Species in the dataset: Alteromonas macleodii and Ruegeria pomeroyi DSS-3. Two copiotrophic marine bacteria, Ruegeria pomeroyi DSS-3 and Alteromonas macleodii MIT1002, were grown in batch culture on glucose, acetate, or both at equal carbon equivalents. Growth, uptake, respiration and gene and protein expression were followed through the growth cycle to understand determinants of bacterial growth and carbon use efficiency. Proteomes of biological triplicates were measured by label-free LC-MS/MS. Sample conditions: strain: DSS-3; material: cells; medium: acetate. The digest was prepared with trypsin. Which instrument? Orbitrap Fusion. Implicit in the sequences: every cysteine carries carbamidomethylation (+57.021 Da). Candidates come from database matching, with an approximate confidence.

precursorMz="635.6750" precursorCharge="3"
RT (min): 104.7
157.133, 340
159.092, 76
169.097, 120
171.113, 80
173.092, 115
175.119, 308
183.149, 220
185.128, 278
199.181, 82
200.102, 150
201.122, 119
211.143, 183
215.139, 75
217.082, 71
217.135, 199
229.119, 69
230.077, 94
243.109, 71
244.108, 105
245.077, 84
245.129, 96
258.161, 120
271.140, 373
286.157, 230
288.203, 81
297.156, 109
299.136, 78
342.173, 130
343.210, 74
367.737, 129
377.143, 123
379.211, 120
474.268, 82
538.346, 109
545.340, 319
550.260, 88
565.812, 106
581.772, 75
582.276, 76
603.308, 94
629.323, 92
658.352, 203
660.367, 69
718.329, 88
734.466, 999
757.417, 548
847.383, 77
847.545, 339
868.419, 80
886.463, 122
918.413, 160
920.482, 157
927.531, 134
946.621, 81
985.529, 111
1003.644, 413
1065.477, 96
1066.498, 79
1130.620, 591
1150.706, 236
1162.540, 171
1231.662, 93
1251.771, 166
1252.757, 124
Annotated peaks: 157.133 a2, 185.128 b2, 377.143 int FDN, 379.211 y6(2+), 545.340 y4, 565.812 y9(2+), 660.367 y5, 757.417 y6, 920.482 y7, 985.529 b9, 1130.620 y9, 1231.662 y10
Proposed peptide: IAFDNLTPLYPDERLK [very likely]
Modifications: none | Formula: C88H137N21O26 | Calculated mass: 1904.0044 Da | Error: -0.6 ppm | Intensity explained: 27% | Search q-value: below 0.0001
Probably co-isolated: AAQAAGGQTFGVIPVHLLR (3+), giving 175.119 y1, 271.140 b3, 288.203 y2, 538.346 y4, 734.466 y6, 847.545 y7, 946.621 y8, 1003.644 y9, 1150.706 y10